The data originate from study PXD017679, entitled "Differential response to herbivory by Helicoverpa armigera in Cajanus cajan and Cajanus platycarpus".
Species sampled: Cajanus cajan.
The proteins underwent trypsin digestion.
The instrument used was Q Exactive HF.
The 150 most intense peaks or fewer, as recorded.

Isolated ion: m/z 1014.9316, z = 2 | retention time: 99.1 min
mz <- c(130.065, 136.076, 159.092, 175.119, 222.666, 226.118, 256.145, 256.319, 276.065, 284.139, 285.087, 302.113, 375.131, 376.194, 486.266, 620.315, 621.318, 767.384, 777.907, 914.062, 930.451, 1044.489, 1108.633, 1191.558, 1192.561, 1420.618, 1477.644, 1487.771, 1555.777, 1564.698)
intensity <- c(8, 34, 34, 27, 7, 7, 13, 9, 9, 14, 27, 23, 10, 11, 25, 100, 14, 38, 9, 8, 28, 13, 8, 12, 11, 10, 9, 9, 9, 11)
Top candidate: WDYSGNDFNYFPFGSGR, almost certain
PTMs: none
Chemical formula: C95H117N23O28
Source protein: Flavonoid 3'-monooxygenase (KK1_002695, A0A151SNP7)
Position in protein: 310-326
Observed mass: 2027.849 Da
Order not fixed by the main ion series: W1-D2, Y3-S4, N6-D7, P12-F13, G14-G16
Ions assigned: [(136.076, "imm Y"), (159.092, "imm W"), (175.119, "y1"), (302.113, "b2"), (376.194, "y4"), (620.315, "y6"), (621.318, "y6 isotope"), (767.384, "y7"), (930.451, "y8"), (1044.489, "y9"), (1191.558, "y10"), (1192.561, "y10 isotope"), (1420.618, "y12"), (1477.644, "y13")]